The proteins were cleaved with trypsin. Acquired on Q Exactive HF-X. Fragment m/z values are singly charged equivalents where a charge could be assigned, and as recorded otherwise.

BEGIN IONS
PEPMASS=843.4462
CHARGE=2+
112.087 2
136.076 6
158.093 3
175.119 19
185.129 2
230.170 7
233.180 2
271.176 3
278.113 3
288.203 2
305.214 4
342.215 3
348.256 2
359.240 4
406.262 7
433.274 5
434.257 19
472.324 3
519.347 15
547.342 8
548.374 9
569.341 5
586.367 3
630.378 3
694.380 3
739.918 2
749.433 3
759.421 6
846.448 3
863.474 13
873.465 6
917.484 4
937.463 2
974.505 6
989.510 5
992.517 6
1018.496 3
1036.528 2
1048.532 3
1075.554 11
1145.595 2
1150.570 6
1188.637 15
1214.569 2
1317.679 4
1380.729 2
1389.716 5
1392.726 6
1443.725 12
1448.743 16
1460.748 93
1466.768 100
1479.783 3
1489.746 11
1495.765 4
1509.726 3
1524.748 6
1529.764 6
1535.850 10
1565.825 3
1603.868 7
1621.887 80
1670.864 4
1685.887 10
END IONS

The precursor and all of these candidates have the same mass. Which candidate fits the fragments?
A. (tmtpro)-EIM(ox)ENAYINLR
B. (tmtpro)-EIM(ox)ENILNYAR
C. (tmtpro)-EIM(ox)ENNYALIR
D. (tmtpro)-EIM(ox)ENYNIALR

Answer: D

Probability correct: 0.99
Fragment assignments: 112.087 imm. R-17, 136.076 imm. Y, 158.093 y1-17, 175.119 y1, 271.176 y2-17, 288.203 y2, 305.214 whole tag, 342.215 y3-17, 359.240 y3, 406.262 a1, 434.257 b1, 472.324 y4, 519.347 a2, 547.342 b2, 569.341 y5-17, 586.367 y5, 630.378 b3-64, 694.380 b3, 749.433 y6, 759.421 b4-64, 846.448 y7-17, 863.474 y7, 873.465 b5-64, 937.463 b5, 974.505 y8-18, 992.517 y8, 1036.528 b6-64, 1075.554 y9-64, 1150.570 b7-64, 1188.637 y10-64, 1214.569 b7, 1685.887 precursor